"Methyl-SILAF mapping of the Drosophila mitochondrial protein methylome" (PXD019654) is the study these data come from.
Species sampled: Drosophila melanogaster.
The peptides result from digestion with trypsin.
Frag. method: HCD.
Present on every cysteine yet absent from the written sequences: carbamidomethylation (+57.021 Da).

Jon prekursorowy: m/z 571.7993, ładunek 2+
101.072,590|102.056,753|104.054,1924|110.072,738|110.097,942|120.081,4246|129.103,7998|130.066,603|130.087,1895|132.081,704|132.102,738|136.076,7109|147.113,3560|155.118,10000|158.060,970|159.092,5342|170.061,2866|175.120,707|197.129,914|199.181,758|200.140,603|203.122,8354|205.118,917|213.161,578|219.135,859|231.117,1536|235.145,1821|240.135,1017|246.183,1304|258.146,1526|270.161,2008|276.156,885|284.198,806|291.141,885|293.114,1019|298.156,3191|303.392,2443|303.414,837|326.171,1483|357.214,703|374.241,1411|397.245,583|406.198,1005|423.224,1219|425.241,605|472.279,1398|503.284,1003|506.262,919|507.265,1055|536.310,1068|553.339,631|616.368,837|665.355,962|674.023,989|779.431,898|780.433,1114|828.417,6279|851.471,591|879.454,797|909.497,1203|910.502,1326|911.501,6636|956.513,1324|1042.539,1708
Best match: WKYELFEK
Confidence: high
Modifications: none
Chemical formula: C57H79N11O14
Fragment annotation: E immonium 102.056, F immonium 120.081, y1-H2O 129.103, y1-NH3 130.087, Y immonium 136.076, y1 147.113, W immonium 159.092, y2-H2O 258.146, y2 276.156, b2-NH3 298.156, y3-NH3 406.198, y3 423.224, y4 536.310, y5 665.355, y6 828.417, y7 956.513